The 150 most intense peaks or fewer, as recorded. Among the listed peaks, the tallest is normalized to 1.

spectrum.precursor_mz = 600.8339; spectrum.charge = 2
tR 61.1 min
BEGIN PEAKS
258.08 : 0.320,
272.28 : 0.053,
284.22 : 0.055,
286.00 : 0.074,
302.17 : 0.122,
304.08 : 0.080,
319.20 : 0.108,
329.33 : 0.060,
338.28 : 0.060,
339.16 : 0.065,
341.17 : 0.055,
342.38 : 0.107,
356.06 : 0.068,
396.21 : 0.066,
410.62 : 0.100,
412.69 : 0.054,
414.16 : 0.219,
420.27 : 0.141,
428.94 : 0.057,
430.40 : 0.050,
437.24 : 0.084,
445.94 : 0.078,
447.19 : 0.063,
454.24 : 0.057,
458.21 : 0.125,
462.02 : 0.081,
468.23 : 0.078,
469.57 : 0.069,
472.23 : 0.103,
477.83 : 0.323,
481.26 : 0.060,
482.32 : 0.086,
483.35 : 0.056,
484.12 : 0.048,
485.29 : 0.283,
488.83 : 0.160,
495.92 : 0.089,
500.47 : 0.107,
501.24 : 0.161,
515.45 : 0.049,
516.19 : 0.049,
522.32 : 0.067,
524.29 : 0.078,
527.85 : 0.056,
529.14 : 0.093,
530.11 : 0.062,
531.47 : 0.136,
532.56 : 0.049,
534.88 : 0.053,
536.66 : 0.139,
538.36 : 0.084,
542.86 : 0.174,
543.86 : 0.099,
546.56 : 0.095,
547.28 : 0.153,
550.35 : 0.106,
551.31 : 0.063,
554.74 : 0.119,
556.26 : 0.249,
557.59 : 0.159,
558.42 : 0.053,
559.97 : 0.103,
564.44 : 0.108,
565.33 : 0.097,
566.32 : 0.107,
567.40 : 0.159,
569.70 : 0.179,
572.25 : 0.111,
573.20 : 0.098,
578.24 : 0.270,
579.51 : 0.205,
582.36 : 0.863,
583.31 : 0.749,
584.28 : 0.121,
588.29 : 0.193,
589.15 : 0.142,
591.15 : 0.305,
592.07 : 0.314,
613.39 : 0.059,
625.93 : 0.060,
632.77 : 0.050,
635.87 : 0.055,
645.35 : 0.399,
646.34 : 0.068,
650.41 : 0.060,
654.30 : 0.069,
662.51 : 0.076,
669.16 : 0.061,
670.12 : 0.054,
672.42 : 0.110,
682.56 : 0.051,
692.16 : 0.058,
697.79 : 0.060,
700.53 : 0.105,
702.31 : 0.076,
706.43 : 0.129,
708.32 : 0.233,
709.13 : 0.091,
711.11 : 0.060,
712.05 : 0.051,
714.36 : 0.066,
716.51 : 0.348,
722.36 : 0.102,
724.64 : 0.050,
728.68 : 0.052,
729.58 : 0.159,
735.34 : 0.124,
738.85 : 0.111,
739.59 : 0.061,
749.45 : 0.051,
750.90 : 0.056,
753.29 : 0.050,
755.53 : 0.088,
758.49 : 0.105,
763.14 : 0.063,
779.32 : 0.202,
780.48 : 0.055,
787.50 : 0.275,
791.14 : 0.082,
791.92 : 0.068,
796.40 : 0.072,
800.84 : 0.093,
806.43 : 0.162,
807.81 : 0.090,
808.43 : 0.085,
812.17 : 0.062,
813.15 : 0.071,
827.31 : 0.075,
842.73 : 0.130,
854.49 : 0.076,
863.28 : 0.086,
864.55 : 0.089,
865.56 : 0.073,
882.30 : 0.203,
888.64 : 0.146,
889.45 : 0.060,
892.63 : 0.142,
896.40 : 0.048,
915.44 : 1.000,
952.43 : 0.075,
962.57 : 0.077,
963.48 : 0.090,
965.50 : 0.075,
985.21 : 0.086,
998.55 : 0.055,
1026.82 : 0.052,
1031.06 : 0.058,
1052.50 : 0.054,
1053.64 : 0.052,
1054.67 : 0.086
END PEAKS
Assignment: [Carbamidomethyl]-DIQAAGGIVTAK
Confidence in the match: 35%
Close rivals: D[Carbamidomethyl]IQAAGGIVTAK, 30%; another sequence or form, 35%
Positional isomers that this scan does not fully resolve.
Precursor neutral mass: 1199.653 Da
Ions assigned (top candidate):
y10	915.44
y7	645.35
y8	716.51
a2	258.08
parent-H2O 2+	592.07
b4	485.29
y9	787.50
b5	556.26
b3	414.16
b9	882.30
y6	588.29
y5	531.47
y3-NH3	302.17
y3	319.20
b11	1054.67
b5-H2O	538.36
b4-NH3	468.23
b10-H2O	965.50
y7 13C	646.34
b3-H2O	396.21
b6	613.39
y5 13C	532.56

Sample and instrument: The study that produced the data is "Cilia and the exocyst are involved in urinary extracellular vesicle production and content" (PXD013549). Origin (species): Canis lupus familiaris. Sample conditions: strain: MDCK; material: extracellular vesicles from conditioned medium; medium: MEM with 5% exosome-depleted FBS; extract: ultracentrifugation pellet, tryptic digest. Protease used: trypsin. Acquired on LTQ Orbitrap Elite. Fragment m/z values are accurate only to about 0.5.